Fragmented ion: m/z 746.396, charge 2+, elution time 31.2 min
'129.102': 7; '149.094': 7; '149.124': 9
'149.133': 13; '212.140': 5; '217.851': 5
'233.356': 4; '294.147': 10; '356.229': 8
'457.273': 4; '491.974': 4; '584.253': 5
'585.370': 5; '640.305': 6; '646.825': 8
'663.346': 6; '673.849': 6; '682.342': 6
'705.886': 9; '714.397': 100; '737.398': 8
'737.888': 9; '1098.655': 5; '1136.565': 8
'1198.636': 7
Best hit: KAGVTKEDINAAM(+15.99)K [0.99]
Molecular formula: C62H110N18O22S
Intensity explained: 68%
Bonds covered: 7 of 13
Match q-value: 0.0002
Measured neutral mass: 1490.777 Da
Residues whose order the peaks leave open: G3-V4, E7-D8, I9-A12, M13-K14
Marked peaks: 714.397 [parent-CH4SO^2], 294.147 [y(2)], 737.888 [parent-NH3^2], 356.229 [b(4)], 1136.565 [y(10)], 646.825 [y(12)^2], 129.102 [y(1)-H2O], 1198.636 [b(12)], 663.346 [y(6)], 682.342 [y(13)^2], 585.370 [b(6)], 457.273 [b(5)]

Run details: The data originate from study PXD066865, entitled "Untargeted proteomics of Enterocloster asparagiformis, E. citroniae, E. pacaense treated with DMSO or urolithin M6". Conditions of this sample: material: cell lysate; treatment: vehicle (DMSO); time: 4 h. The digesting enzyme was trypsin. The data come from Orbitrap Fusion.